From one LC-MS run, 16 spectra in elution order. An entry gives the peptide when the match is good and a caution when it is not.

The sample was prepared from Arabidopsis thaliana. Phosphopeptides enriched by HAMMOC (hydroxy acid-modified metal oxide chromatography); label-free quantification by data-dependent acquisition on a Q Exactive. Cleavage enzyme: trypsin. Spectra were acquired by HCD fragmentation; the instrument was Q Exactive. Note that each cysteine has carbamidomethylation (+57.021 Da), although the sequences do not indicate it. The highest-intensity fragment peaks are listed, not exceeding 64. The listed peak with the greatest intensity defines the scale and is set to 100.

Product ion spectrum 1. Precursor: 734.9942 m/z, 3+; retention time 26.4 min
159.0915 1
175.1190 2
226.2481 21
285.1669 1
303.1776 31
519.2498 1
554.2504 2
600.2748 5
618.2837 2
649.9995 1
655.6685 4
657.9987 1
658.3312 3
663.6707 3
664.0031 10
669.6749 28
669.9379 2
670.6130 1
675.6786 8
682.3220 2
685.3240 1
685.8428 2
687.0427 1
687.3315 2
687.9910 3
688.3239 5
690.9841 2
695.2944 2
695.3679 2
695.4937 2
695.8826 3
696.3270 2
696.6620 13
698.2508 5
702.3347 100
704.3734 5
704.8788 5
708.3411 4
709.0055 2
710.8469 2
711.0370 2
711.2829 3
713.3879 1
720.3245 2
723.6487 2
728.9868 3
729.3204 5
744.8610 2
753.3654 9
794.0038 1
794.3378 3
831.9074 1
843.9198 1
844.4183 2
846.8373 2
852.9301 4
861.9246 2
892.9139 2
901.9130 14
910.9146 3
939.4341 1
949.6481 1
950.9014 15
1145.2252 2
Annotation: p-H3PO4^3 at 702.3347 | y2 at 303.1776 | b16^2 at 950.9014 | b16-H3PO4^2 at 901.9130 | y12^2 at 753.3654 | b6-H3PO4 at 600.2748 | y12-H3PO4^2 M+1 at 704.8788 | y12-H3PO4^2 at 704.3734 | p-NH3^3 at 729.3204 | b6 at 698.2508 | p-H2O^3 at 728.9868 | y1 at 175.1190 | y9^2 at 554.2504 | y2-H2O at 285.1669 | y6-H3PO4 at 685.3240 | y4 at 519.2498 | y16-H3PO4^2 at 939.4341
Proposed peptide: ARS(ph)STDIREPARPS(ph)TDQR
Assignment confidence: tentative
Next best: ARSS(ph)TDIREPARPS(ph)TDQR - doubtful

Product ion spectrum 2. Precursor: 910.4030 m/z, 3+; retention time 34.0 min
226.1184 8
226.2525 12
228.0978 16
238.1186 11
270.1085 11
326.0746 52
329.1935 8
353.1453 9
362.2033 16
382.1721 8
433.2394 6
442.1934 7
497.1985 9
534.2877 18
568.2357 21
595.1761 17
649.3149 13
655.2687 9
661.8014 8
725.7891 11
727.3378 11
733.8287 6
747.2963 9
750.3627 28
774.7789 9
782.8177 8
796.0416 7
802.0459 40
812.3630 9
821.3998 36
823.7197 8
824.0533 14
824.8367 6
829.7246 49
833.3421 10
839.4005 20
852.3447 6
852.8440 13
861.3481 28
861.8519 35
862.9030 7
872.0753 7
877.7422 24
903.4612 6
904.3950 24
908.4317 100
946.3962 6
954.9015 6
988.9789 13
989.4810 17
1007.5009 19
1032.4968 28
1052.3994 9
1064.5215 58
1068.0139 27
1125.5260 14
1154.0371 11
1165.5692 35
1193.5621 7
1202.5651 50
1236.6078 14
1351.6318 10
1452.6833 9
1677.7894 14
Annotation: y9 at 908.4317 | y11 at 1064.5215 | b3 at 326.0746 | y25^2 at 1202.5651 | y25^3 at 802.0459 | y8 at 821.3998 | y12 at 1165.5692 | b18^2 at 861.8519 | y21^2 at 1032.4968 | y7 at 750.3627 | y22^2 at 1068.0139 | p-H2O^3 at 904.3950 | p-H3PO4^3 at 877.7422 | b7-H3PO4 at 568.2357 | y17^2 at 839.4005 | y10 at 1007.5009 | y5 at 534.2877 | y10-H2O at 989.4810 | b6 at 595.1761 | y3 at 362.2033 | b3-H3PO4 at 228.0978 | y13 at 1236.6078 | y23^2 at 1125.5260 | y17 at 1677.7894 | y20^2 at 988.9789 | y6 at 649.3149 | b18-H2O^2 at 852.8440 | y24^2 at 1154.0371 | int PGD at 270.1085 | y14 at 1351.6318 | b17^2 at 833.3421 | b15^2 at 747.2963 | y15 at 1452.6833 | b8-H3PO4 at 655.2687 | b11 at 1052.3994 | b6-H3PO4 at 497.1985 | b16^2 at 782.8177 | b5-H3PO4 at 382.1721 | int PQ at 226.1184 | int PQTD at 442.1934 | y25-H2O^2 at 1193.5621 | b20^2 at 954.9015 | b20-NH3^2 at 946.3962 | b16-H3PO4^2 at 733.8287 | y4 at 433.2394
Proposed peptide: SGT(ph)PGDASGNKPQTDATGVSATDTASQK
Assignment confidence: leaning
Next best: S(ph)GTPGDASGNKPQTDATGVSATDTASQK - doubtful

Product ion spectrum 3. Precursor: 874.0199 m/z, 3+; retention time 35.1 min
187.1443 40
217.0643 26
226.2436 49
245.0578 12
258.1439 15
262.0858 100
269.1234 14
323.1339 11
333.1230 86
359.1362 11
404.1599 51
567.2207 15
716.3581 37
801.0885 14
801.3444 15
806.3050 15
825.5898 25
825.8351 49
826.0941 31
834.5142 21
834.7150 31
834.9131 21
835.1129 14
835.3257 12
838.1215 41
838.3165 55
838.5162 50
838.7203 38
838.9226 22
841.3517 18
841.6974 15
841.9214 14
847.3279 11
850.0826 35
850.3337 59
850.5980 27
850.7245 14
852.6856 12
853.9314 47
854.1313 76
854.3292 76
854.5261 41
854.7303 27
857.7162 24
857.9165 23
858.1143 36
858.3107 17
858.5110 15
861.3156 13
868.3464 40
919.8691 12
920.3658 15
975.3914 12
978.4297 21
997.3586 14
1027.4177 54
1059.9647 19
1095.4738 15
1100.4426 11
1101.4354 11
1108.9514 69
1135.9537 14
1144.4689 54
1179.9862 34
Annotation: b2 at 262.0858 | b3 at 333.1230 | y19^2 at 1108.9514 | y18^2 at 1027.4177 | y20^2 at 1144.4689 | b4 at 404.1599 | p-NH3^3 at 868.3464 | y6 at 716.3581 | y21^2 at 1179.9862 | y18-H3PO4^2 at 978.4297 | y19-H3PO4^2 at 1059.9647 | y16^2 M+1 at 920.3658 | b5 at 567.2207 | y14^2 at 806.3050 | int LSG at 258.1439 | y20-H3PO4^2 at 1095.4738 | b3-CH4SO at 269.1234 | y20-NH3^2 at 1135.9537 | y16^2 at 919.8691 | y17-NH3^2 at 975.3914 | b2-NH3 at 245.0578 | p-CH4SO^3 at 852.6856 | y19-NH3^2 at 1100.4426
Proposed peptide: M(ox)NAAYSQNLSGTGHCES(ph)PENQTK
Assignment confidence: leaning
Next best: M(ox)NAAYSQNLS(ph)GTGHCESPENQTK - doubtful

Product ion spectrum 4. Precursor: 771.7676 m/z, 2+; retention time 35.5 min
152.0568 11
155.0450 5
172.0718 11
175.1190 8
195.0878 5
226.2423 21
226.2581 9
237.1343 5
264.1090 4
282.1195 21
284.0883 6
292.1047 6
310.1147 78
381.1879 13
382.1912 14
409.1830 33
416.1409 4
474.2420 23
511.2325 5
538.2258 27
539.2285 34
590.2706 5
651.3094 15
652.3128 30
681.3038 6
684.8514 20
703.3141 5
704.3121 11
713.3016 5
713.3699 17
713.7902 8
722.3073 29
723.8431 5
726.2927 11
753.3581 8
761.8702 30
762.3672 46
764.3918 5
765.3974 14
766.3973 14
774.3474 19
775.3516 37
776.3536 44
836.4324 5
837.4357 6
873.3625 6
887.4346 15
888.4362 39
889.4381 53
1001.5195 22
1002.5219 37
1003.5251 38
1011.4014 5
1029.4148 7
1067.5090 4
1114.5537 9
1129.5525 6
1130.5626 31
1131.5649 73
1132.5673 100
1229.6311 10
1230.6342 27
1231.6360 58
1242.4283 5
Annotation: y6 at 726.2927 | b2 at 172.0718 | y9-H3PO4 at 1029.4148 | b3-NH3 at 284.0883 | y7 at 873.3625 | b2-NH3 at 155.0450 | y10 at 1242.4283 | b4 at 416.1409
Proposed peptide: GNEDS(ph)SFGDDYEK
Assignment confidence: tentative
Next best: GNEDSS(ph)FGDDYEK - tentative

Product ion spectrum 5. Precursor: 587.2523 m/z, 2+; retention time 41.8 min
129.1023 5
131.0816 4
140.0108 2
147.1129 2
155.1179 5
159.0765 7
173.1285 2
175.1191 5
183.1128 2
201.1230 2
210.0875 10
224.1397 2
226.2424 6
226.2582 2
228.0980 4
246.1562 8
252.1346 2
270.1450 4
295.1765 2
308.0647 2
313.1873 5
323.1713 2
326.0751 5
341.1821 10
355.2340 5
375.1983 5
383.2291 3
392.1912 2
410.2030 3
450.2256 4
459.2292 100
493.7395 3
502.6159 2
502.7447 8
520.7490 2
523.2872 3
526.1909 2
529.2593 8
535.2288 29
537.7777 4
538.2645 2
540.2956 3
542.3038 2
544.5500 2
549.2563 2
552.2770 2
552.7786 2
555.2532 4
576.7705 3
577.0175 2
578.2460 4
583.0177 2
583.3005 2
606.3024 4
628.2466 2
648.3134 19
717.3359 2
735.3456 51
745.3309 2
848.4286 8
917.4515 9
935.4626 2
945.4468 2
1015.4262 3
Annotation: y8-H3PO4^2 at 459.2292 | y6 at 735.3456 | y4 at 535.2288 | y5 at 648.3134 | b4-H3PO4 at 341.1821 | y8-H3PO4 at 917.4515 | y7 at 848.4286 | y2 at 246.1562 | y9-H3PO4^2 at 502.7447 | b2 at 159.0765 | y1 at 175.1191 | b3 at 326.0751 | y3 at 375.1983 | b3-H3PO4 at 228.0980 | a2 at 131.0816 | p-H2O^2 at 578.2460 | y8 at 1015.4262 | p-H3PO4^2 at 538.2645 | int LS-CO at 173.1285 | b3-H2O at 308.0647 | y6-H2O at 717.3359 | int LS-H2O at 183.1128 | int LS at 201.1230 | b5 at 526.1909
Proposed peptide: ASS(ph)LSICEAR
Assignment confidence: confident

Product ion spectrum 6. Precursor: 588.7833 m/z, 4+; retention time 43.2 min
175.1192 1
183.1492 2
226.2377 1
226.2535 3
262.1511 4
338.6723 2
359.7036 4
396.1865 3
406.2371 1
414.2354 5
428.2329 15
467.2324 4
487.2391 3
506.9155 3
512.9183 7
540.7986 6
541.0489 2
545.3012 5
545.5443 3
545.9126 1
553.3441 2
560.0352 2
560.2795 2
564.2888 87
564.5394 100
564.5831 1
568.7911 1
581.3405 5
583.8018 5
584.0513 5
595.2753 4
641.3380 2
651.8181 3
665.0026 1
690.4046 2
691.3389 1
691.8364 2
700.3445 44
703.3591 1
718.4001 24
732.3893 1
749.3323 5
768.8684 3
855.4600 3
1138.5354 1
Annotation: p-H3PO4^4 M+1 at 564.5394 | p-H3PO4^4 at 564.2888 | y12-H3PO4^2 at 700.3445 | b6 at 718.4001 | b7^2 at 428.2329 | y12^2 at 749.3323 | b5 at 581.3405 | y2 at 262.1511 | b6^2 at 359.7036 | y10-H3PO4^2 at 595.2753 | y8-H3PO4^2 at 487.2391 | y13-H3PO4^2 at 768.8684 | y6^2 at 396.1865 | b7 at 855.4600 | y11-H3PO4^2 at 651.8181 | y5^2 at 338.6723 | a6 at 690.4046 | b11^2 at 641.3380 | a5 at 553.3441 | b13-H3PO4^2 at 732.3893 | y1 at 175.1192
Proposed peptide: RDVPIHHPLSELS(ph)DREESR
Assignment confidence: confident

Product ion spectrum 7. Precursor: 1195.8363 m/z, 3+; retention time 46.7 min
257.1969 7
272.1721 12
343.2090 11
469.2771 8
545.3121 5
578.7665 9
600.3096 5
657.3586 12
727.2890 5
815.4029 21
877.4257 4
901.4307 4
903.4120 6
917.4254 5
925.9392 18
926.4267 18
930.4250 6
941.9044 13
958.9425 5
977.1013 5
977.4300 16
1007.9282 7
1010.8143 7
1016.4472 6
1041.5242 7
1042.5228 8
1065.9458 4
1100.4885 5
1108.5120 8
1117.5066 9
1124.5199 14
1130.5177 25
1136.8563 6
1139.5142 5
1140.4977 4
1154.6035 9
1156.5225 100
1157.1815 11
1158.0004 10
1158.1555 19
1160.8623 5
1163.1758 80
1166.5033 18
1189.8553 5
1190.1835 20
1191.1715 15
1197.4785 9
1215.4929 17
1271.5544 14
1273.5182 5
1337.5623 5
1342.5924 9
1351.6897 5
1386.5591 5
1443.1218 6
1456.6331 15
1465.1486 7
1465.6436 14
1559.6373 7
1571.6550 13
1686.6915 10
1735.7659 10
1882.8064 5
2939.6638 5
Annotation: y10 at 1156.5225 | p-H3PO4^3 at 1163.1758 | y7 at 815.4029 | b21-H3PO4^2 at 1166.5033 | b21^2 at 1215.4929 | y13 at 1456.6331 | y11 at 1271.5544 | y17^2 at 941.9044 | y14 at 1571.6550 | y2 at 272.1721 | y3 at 343.2090 | y15 at 1686.6915 | b10 at 1154.6035 | y10^2 at 578.7665 | y12 at 1342.5924 | b4 at 469.2771 | b9 M+1 at 1042.5228 | b9 at 1041.5242 | b17^2 at 1007.9282 | b2 at 257.1969 | y8 at 930.4250 | b18-H3PO4^2 at 1016.4472 | b12-H3PO4 at 1351.6897 | y17 at 1882.8064 | b17-H3PO4^2 at 958.9425 | y5 at 600.3096 | b16-H3PO4^2 at 901.4307
Proposed peptide: KKPDKDVDDLS(ph)QSS(ph)PVDDNADPEDSQEQAPR
Assignment confidence: tentative
Next best: KKPDKDVDDLSQS(ph)S(ph)PVDDNADPEDSQEQAPR - doubtful; KKPDKDVDDLS(ph)QS(ph)SPVDDNADPEDSQEQAPR - doubtful

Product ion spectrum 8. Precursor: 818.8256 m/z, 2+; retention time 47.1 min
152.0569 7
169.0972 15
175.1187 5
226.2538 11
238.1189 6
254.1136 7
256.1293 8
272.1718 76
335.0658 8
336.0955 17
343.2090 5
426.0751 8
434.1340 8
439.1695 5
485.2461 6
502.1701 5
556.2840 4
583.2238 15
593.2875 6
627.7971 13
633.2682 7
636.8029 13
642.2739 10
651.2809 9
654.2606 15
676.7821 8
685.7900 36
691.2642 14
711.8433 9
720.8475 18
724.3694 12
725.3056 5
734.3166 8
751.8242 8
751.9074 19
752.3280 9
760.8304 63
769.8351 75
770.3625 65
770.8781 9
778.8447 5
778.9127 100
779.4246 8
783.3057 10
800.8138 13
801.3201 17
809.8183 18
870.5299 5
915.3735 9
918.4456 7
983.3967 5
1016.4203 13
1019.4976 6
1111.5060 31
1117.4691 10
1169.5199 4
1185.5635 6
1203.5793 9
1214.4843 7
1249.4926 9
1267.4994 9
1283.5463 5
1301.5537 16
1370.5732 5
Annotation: y2 at 272.1718 | p-H3PO4^2 at 769.8351 | y13-H3PO4^2 at 685.7900 | p-H2O^2 at 809.8183 | b3 at 336.0955 | y12 at 1301.5537 | y6 at 654.2606 | y5 at 583.2238 | b2 at 169.0972 | y9 at 1016.4203 | y10 at 1117.4691 | y14^2 at 783.3057 | y12-H2O^2 at 642.2739 | y12-H3PO4 at 1203.5793 | b13-H3PO4 at 1267.4994 | y12^2 at 651.2809 | y8 at 915.3735 | y14-H3PO4^2 at 734.3166 | y9-H3PO4 at 918.4456 | b3-H3PO4 at 238.1189 | y10-H3PO4 at 1019.4976 | y5-H3PO4 at 485.2461 | y13-H3PO4 at 1370.5732 | y12-H2O at 1283.5463 | y3 at 439.1695 | b9 at 983.3967 | y1 at 175.1187 | b5-H2O at 502.1701 | y6-H3PO4 at 556.2840
Proposed peptide: APS(ph)PSTTNFAGSS(ph)PR
Assignment confidence: fairly confident
Next best: APSPS(ph)TTNFAGSS(ph)PR - doubtful

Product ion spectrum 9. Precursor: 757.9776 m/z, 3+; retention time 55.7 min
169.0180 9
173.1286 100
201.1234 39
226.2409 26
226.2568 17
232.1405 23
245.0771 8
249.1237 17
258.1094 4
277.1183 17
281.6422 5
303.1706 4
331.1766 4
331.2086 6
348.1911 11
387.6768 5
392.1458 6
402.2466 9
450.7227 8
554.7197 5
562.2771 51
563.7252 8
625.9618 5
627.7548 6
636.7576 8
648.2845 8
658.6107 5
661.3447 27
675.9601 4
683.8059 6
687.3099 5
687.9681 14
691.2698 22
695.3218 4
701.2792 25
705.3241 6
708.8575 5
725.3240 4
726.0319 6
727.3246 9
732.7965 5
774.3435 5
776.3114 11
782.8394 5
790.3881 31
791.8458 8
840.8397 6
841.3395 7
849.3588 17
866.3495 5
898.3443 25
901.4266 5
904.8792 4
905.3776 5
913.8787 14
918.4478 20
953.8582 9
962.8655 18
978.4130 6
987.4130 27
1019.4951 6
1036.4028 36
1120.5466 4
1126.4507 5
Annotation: a2 at 173.1286 | b2 at 201.1234 | y18^2 at 1036.4028 | y18-H3PO4^2 at 987.4130 | y16^2 at 898.3443 | y18^3 at 691.2698 | y17^2 at 962.8655 | y16-H3PO4^2 at 849.3588 | y2-NH3 at 277.1183 | y17-H3PO4^2 at 913.8787 | b3 at 348.1911 | y14^2 at 776.3114 | y14-H3PO4^2 at 727.3246 | y17-H2O^2 at 953.8582 | y15-H3PO4^2 at 791.8458 | y12-H3PO4^2 at 648.2845 | int ED at 245.0771 | y15^2 M+1 at 841.3395 | int FED at 392.1458 | y13-H3PO4^2 at 683.8059 | y15^2 at 840.8397 | y13^2 at 732.7965 | y16-CH4SO^2 at 866.3495 | p-H3PO4^3 at 725.3240 | y6-H3PO4 at 695.3218
Proposed peptide: SLFEDESASSTTSHQGS(ph)FM(ox)K
Assignment confidence: doubtful
Next best: SLFEDESAS(ph)STTSHQGSFM(ox)K - doubtful; SLFEDESASS(ph)TTSHQGSFM(ox)K - doubtful; SLFEDESASSTTS(ph)HQGSFM(ox)K - doubtful

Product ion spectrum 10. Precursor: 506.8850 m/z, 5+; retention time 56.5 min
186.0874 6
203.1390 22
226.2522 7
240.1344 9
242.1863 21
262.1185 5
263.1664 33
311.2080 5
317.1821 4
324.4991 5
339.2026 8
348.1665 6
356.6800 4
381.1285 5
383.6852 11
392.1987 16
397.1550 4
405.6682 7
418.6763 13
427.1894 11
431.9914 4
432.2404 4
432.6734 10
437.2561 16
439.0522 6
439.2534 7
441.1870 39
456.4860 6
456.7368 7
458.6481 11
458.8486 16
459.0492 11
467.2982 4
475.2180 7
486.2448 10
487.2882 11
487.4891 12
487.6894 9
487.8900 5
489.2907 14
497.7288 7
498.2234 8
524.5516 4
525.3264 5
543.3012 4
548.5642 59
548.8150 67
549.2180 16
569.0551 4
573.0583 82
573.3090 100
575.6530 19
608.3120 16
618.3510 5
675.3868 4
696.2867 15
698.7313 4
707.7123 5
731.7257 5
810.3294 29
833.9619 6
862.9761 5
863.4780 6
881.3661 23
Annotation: y4^2 at 263.1664 | b2 at 242.1863 | y8-H3PO4^2 at 437.2561 | y21^5 M+1 at 458.8486 | y16^3 at 608.3120 | p-H3PO4^5 M+1 at 487.4891 | y21^5 at 458.6481 | p-H3PO4^5 at 487.2882 | y21^5 M+2 at 459.0492 | y8^2 at 486.2448 | p-H3PO4^5 M+2 at 487.6894 | y16-H3PO4^2 M+1 at 863.4780 | y8^3 at 324.4991 | y19^3 at 707.7123 | y4 at 525.3264 | p-H3PO4^5 M+3 at 487.8900 | y16-H3PO4^2 at 862.9761
Proposed peptide: LKPAAVKPPEVDSVKPPAT(ph)PPRR
Assignment confidence: tentative

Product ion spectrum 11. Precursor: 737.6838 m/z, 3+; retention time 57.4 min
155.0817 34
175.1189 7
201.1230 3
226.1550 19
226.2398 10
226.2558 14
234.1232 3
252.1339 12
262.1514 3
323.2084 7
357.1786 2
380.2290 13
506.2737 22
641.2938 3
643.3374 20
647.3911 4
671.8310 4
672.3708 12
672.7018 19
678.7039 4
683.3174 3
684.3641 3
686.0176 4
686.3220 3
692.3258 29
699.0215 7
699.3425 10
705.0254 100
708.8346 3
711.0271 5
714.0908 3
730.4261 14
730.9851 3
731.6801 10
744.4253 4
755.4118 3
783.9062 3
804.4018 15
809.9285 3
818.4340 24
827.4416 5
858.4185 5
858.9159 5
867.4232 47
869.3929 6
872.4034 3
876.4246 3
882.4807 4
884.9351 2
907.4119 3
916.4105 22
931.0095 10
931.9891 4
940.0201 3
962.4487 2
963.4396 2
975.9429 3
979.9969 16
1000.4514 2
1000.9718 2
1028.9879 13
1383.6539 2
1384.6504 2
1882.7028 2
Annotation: p-H3PO4^3 at 705.0254 | y16-H3PO4^2 at 867.4232 | b2 at 155.0817 | y12^2 at 692.3258 | y16^2 at 916.4105 | y4 at 506.2737 | y12-H3PO4^2 at 643.3374 | int PK at 226.1550 | y18-H3PO4^2 at 979.9969 | b16-H3PO4^2 at 804.4018 | b8-H3PO4 at 730.4261 | b4 at 380.2290 | y18^2 at 1028.9879 | b3 at 252.1339 | p-H2O^3 at 731.6801 | y1 at 175.1189 | int PPK at 323.2084 | y7 at 869.3929 | b7 at 647.3911 | b13^2 at 671.8310 | b3-H2O at 234.1232 | y2 at 262.1514 | y12-H2O^2 at 683.3174 | y18^3 at 686.3220 | y16-H2O^2 at 907.4119 | y12 M+1 at 1384.6504 | y12 at 1383.6539
Proposed peptide: GPPKPAVT(ph)PSSSRPVS(ph)PFSR
Assignment confidence: fairly confident

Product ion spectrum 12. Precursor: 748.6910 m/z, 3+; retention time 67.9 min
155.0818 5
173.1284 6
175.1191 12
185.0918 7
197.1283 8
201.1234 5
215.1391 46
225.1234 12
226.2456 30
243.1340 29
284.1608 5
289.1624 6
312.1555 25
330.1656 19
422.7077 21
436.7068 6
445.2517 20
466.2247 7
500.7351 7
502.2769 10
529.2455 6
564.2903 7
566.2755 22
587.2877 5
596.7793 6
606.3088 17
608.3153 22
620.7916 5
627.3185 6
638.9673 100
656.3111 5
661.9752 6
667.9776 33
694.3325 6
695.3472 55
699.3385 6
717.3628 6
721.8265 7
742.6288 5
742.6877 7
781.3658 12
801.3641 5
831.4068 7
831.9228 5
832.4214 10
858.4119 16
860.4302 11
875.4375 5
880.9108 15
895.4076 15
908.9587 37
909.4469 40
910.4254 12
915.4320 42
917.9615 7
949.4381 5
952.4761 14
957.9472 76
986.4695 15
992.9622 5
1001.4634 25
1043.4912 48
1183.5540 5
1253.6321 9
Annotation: y18^3 at 638.9673 | y18^2 at 957.9472 | y6 at 695.3472 | y10 at 1043.4912 | a2 at 215.1391 | y8 at 915.4320 | y18-H3PO4^2 at 908.9587 | y19^3 at 667.9776 | b2 at 243.1340 | y19^2 at 1001.4634 | b3-H2O at 312.1555 | y5 at 608.3153 | y4 at 445.2517 | b3 at 330.1656 | y7 at 858.4119 | y9 at 986.4695 | y16^2 at 880.9108 | y19-H3PO4^2 at 952.4761 | b2-H2O at 225.1234 | y1 at 175.1191 | y17-H3PO4^2 at 860.4302 | y16-H3PO4^2 M+1 at 832.4214 | y12 at 1253.6321 | int SP at 185.0918 | p-H2O^3 at 742.6877 | int LS-CO at 173.1284 | y12^2 at 627.3185 | y2 at 289.1624 | b13-H2O^2 at 656.3111 | y18-NH3^2 at 949.4381 | y16-H3PO4^2 at 831.9228 | b12-H2O^2 at 620.7916 | b11-H2O at 1183.5540 | int LS at 201.1234 | int PG at 155.0818
Proposed peptide: ELSPGPSRS(ph)PLGAGYSYGVNR
Assignment confidence: leaning
Next best: ELSPGPS(ph)RSPLGAGYSYGVNR - doubtful

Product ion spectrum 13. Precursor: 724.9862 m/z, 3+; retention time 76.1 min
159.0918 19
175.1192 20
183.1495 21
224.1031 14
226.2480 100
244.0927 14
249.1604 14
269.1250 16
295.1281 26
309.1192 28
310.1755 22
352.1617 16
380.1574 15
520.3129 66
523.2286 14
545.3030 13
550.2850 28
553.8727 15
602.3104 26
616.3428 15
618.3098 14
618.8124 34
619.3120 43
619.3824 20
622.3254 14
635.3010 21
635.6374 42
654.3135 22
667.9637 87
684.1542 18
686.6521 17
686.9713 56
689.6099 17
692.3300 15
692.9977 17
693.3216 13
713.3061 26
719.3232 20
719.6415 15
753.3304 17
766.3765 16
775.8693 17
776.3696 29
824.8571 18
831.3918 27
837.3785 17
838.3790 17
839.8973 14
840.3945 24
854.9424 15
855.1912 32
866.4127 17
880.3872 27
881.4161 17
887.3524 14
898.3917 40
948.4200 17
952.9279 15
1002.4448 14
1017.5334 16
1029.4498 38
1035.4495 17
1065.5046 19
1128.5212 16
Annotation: y17^3 at 667.9637 | y4 at 520.3129 | y18^3 at 686.9713 | y13-H3PO4^2 M+1 at 776.3696 | b4-NH3 at 309.1192 | y10^2 at 602.3104 | y14-H3PO4^2 M+1 at 840.3945 | y2 at 310.1755 | y5 at 619.3824 | immonium W at 159.0918 | y13^2 at 824.8571 | y13-H3PO4^2 at 775.8693 | y9 at 1017.5334 | b3 at 269.1250 | p-H3PO4^3 at 692.3300 | b5-NH3 at 380.1574 | y16^2 at 952.9279 | y14-H3PO4^2 at 839.8973
Proposed peptide: NGPGAQS(ph)YDWSSSHVPLYK
Assignment confidence: fairly confident

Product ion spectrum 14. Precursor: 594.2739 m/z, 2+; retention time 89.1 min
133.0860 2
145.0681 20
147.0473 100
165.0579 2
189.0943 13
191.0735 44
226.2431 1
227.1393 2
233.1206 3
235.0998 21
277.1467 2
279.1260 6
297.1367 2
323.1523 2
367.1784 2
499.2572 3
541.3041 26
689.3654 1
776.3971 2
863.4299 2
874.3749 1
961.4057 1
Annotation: y8-H3PO4 at 863.4299 | b2 at 227.1393 | y7-H3PO4 at 776.3971 | y8 at 961.4057 | y7 at 874.3749 | y6-H3PO4 at 689.3654
Proposed peptide: (ac)-ALSSSLS(ph)CIK
Assignment confidence: tentative
Next best: (ac)-ALSSS(ph)LSCIK - tentative; (ac)-ALSS(ph)SLSCIK - doubtful

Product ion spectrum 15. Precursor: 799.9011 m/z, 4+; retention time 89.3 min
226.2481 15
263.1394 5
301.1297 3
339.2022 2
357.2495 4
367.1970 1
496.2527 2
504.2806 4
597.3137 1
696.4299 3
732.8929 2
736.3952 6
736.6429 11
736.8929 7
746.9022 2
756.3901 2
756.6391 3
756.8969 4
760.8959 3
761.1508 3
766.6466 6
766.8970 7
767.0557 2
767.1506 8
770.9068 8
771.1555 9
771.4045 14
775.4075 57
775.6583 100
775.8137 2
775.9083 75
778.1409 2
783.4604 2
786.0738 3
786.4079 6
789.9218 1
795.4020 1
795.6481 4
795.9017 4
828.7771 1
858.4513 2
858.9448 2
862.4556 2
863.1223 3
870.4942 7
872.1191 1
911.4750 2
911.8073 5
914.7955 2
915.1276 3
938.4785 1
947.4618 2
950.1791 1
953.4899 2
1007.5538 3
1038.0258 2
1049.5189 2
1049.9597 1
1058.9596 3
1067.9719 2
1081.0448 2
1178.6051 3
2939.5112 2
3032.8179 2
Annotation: p-H3PO4^4 M+1 at 775.6583 | p-H3PO4^4 M+2 at 775.9083 | p-H3PO4^4 at 775.4075 | y26^4 M+1 at 736.6429 | y26^4 M+2 at 736.8929 | y8 at 870.4942 | y26^4 at 736.3952 | y21^3 M+1 at 786.4079 | y24^3 M+1 at 911.8073 | y3 at 357.2495 | p-NH3^4 M+1 at 795.9017 | y9^2 at 504.2806 | p-NH3^4 at 795.6481 | y9 at 1007.5538 | b14-H3PO4^2 at 760.8959 | y21^3 at 786.0738 | y6 at 696.4299 | y21^2 at 1178.6051 | y24^3 at 911.4750 | b18-H3PO4^2 at 953.4899 | b25^3 at 947.4618 | y7 at 783.4604 | y23^3 at 862.4556 | y15^2 at 858.4513 | y27^4 at 778.1409 | b4-H3PO4 at 367.1970 | p-H2O^4 at 795.4020 | y10^2 at 597.3137 | y14^2 at 789.9218 | y22^3 at 828.7771
Proposed peptide: SS(ph)PIFTKPVTQTNHSANLWHSSPLEPIK
Assignment confidence: tentative
Next best: S(ph)SPIFTKPVTQTNHSANLWHSSPLEPIK - doubtful

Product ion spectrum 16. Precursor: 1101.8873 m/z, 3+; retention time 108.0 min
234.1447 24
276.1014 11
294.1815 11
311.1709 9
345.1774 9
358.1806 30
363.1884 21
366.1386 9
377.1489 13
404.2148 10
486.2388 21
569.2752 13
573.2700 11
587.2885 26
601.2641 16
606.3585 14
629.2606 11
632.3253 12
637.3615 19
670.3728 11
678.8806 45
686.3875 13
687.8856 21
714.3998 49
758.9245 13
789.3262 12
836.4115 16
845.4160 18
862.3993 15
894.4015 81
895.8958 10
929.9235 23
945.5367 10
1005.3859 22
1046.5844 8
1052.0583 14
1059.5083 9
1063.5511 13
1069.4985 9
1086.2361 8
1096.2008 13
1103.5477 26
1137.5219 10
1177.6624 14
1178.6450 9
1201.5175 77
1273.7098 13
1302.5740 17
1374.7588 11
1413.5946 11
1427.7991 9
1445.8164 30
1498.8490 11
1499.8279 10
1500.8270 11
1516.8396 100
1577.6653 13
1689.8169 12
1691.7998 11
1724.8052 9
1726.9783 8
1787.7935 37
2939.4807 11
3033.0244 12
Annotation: b15 at 1516.8396 | y15^2 at 894.4015 | y10 at 1201.5175 | y15 at 1787.7935 | int PIM(ox) at 358.1806 | b14 at 1445.8164 | y10-H3PO4 at 1103.5477 | int PIM(ox)QT at 587.2885 | y2 at 234.1447 | y16^2 at 929.9235 | y8 at 1005.3859 | int PIM(ox)Q at 486.2388 | y3 at 363.1884 | y15-H3PO4^2 at 845.4160 | y11 at 1302.5740 | y10^2 at 601.2641 | y15-CH4SO^2 at 862.3993 | int PGPLLQ at 606.3585 | y13 at 1577.6653 | b12 at 1273.7098 | b7-H2O at 686.3875 | p-NH3^3 at 1096.2008 | int M(ox)QT at 377.1489 | y6-H3PO4 at 632.3253 | y15-H3PO4 at 1689.8169 | y13^2 at 789.3262 | int M(ox)Q at 276.1014 | y12-NH3 at 1413.5946 | b13 at 1374.7588 | b15-H2O at 1498.8490 | y5 at 629.2606 | b15-NH3 M+1 at 1500.8270 | int PVM(ox)QT at 573.2700 | y10-CH4SO at 1137.5219 | b15-NH3 at 1499.8279 | b9 at 945.5367 | b14-H2O at 1427.7991 | y3-H2O at 345.1774 | b17 at 1726.9783 | b10 at 1046.5844
Proposed peptide: EPLPGPLLQTNLTAAPIM(ox)QTPVM(ox)QTS(ph)VESK
Assignment confidence: leaning
Next best: EPLPGPLLQTNLTAAPIM(ox)QTPVM(ox)QT(ph)SVESK - doubtful